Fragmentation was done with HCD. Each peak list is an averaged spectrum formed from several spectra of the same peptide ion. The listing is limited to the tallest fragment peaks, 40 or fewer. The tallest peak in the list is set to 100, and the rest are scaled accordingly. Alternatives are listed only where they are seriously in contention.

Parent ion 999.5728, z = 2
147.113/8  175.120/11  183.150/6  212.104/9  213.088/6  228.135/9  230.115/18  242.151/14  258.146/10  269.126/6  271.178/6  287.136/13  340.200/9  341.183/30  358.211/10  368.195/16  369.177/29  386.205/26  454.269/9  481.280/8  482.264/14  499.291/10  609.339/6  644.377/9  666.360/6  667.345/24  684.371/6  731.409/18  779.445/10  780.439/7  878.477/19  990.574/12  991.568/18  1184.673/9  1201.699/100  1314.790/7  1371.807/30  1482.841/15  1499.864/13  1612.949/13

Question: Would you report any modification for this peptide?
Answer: Modifications to report: none.

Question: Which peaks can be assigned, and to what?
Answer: 1201.70 [y(11)+]; 1371.81 [y(13)+]; 369.18 [b(4)-NH3+]; 386.21 [b(4)+]; 667.35 [b(7)-NH3+]; 878.48 [y(8)+]; 230.12 [b(2)+]; 731.41 [y(7)+]; 991.57 [y(9)+]; 368.20 [b(4)-H2O+]; 1482.84 [y(14)-NH3+]; 482.26 [b(5)-NH3+]; 242.15 [int IQ]; 1612.95 [y(15)+]; 287.14 [b(3)+]; 1499.86 [y(14)+]; 990.57 [parent-H2O++]; 499.29 [b(5)+]; 779.45 [b(8)-H2O+]; 358.21 [a(4)+]; 258.15 [int TGV]; 228.14 [int NL]; 1184.67 [y(11)-NH3+]; 644.38 [y(6)+]; 212.10 [b(2)-H2O+]; 481.28 [b(5)-H2O+]; 147.11 [y(1)+]; 780.44 [b(8)-H2O+ isotope]; 1314.79 [y(12)+]; 666.36 [b(7)-H2O+]; 213.09 [b(2)-NH3+]; 609.34 [b(6)-H2O+]; 269.13 [b(3)-H2O+]; 684.37 [b(7)+]

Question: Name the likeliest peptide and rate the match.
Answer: QTGVIQGLPLLFSGNNLVK
Certainty: 0.99

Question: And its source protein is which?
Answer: N-acetylmuramoyl-L-alanine amidase AmiB (amiB, P26365), residues 65 to 83.